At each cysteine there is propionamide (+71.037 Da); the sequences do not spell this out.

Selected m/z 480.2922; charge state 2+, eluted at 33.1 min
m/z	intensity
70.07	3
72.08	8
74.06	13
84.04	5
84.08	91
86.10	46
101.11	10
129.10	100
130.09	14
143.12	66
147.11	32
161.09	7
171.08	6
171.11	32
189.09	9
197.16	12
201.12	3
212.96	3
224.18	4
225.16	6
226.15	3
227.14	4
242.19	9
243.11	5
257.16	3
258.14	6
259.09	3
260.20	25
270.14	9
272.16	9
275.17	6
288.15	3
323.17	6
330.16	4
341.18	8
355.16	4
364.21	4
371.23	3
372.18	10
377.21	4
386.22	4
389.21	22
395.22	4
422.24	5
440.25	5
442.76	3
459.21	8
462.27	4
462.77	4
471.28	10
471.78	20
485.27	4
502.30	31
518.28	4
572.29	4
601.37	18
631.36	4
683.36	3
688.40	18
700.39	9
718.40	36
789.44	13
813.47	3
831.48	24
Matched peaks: {"y1": 147.11, "y2": 260.20, "y4": 518.28, "y5": 631.36, "y6": 718.40, "y7": 831.48, "b2": 242.19, "b6": 700.39, "b7": 813.47, "y1-18": 129.10, "y1-17": 130.09, "y3-18": 371.23, "b2-18": 224.18, "b2-17": 225.16, "b6-17": 683.36, "a1": 101.11, "prec-17(2+)": 471.78, "int(SLE)": 330.16, "int(SLEE)": 459.21, "imm(E-18)": 84.04, "imm(K-17)": 84.08, "imm(L/I)": 86.10}
Interpretation: KLSLEEIK, probability 99%
Mods: none
Precursor error: -0.1 ppm
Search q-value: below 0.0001
Probably mixed in: GLTSVINQK [z=2] - b2 171.11, b3 272.16, y2 275.17, y3 389.21, y4 502.30, y5 601.37, y6 688.40, y7 789.44

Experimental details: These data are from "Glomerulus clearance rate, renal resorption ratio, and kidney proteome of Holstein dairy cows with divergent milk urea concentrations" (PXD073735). The analysed material came from Bos taurus. Recorded for this sample: strain: German Holstein; material: kidney cortex and medulla; medium: total mixed ration, 15% crude protein. Protein cleavage by trypsin. The instrument in this experiment was Q Exactive HF.